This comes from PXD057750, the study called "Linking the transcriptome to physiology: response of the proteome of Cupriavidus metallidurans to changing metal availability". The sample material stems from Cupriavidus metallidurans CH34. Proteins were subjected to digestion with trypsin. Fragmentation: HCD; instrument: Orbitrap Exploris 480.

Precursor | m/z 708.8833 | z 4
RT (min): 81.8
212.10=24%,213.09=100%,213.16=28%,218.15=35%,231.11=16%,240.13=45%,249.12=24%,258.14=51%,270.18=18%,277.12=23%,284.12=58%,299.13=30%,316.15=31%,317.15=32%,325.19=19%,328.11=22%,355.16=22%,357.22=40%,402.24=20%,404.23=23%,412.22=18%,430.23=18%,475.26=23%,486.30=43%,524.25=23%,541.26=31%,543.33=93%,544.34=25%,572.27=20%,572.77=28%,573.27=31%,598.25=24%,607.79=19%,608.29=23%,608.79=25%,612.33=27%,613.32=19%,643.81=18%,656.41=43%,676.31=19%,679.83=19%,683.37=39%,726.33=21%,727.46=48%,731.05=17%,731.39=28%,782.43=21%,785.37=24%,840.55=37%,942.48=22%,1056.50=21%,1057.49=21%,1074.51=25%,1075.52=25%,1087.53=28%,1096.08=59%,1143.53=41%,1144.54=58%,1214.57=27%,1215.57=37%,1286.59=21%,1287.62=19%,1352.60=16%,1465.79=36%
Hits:
  TASGIVIPDNAAEKPDQGEVLAIGPGK[Carbamidomethyl]K - 35%
Labelled peaks: 212.10 = int(GPG), 240.13 = int(SGI-H2O), 258.14 = int(SGI), 270.18 = int(GIV), 299.13 = b4-H2O, 317.15 = b4, 325.19 = int(IGPG), 357.22 = int(SGIV), 402.24 = a5, 412.22 = b5-H2O, 430.23 = b5, 486.30 = y4, 543.33 = y5, 598.25 = int(PDNAAE), 656.41 = y6, 727.46 = y7, 731.05 = y21^3+, 731.39 = y21^3+ 13C, 1096.08 = y21^2+, 1465.79 = y14